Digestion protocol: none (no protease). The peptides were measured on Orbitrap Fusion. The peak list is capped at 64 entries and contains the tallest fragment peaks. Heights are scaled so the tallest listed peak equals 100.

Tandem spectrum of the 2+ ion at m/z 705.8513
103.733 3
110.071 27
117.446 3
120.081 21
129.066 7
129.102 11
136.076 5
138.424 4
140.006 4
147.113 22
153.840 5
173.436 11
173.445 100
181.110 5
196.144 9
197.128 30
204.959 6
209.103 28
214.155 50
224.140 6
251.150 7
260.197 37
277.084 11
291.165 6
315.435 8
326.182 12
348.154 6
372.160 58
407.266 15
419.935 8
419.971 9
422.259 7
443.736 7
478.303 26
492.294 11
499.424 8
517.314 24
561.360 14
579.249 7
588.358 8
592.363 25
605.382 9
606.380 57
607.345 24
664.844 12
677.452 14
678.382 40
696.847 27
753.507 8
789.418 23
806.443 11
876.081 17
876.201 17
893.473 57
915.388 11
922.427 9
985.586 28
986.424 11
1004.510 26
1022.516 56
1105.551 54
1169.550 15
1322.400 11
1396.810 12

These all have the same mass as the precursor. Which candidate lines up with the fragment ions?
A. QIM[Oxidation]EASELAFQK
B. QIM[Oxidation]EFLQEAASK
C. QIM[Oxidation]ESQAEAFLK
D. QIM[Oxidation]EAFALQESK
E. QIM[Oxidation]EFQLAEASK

C. Matching b and y ions: 4 for A, 4 for B, 10 for C, 4 for D and 4 for E.

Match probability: 0.99
Fragment assignments:
372.160: b3-NH3
893.473: y8
1022.516: y9
1105.551: y10-CH4SO
214.155: a2
678.382: y6
260.197: y2
696.847: prec-H2O²⁺
478.303: y4
1004.510: y9-H2O
607.345: y5
789.418: y7-NH3
147.113: y1
120.081: immonium F
1169.550: y10
407.266: y3
806.443: y7
129.102: y1-H2O
277.084: int. M[Oxidation]E
915.388: b8-H2O
986.424: b9-H2O
348.154: int. EAF
224.140: b2-H2O